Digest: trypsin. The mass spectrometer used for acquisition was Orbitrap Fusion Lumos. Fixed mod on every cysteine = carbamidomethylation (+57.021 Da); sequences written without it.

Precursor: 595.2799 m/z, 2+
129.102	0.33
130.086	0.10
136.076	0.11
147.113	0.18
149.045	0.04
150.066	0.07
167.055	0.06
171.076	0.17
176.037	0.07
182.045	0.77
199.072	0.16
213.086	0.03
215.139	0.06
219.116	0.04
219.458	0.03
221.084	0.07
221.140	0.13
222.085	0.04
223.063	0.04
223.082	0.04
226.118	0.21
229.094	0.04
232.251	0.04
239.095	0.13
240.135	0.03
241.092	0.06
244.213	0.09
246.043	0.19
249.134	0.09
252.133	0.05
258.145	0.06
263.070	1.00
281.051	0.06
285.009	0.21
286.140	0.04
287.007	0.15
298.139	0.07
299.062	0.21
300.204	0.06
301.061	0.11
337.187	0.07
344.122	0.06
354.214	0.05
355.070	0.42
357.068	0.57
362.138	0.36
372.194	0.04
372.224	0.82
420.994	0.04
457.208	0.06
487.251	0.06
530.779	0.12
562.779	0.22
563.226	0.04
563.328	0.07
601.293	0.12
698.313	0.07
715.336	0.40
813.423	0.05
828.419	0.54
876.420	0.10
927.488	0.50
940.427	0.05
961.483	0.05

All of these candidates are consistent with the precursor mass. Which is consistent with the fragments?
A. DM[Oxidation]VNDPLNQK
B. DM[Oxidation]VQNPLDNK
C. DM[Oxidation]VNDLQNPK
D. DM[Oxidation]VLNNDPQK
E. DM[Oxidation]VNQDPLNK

DM[Oxidation]VLNNDPQK, candidate D. Matches among the b and y ions: 5 for A, 5 for B, 5 for C, 9 for D and 5 for E.

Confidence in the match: very high
Marked peaks: 263.070 b2+, 372.224 y3+, 828.419 y7+, 927.488 y8+, 715.336 y6+, 362.138 b3+, 129.102 y1-H2O+, 226.118 int. PQ, 147.113 y1+, 199.072 b2-CH4SO+, 601.293 y5+, 130.086 y1-NH3+, 698.313 y6-NH3+, 298.139 b3-CH4SO+, 344.122 int. NND, 487.251 y4+, 457.208 b4-H2O+, 258.145 y2-NH3+, 354.214 y3-H2O+, 229.094 int. NN, 213.086 int. DP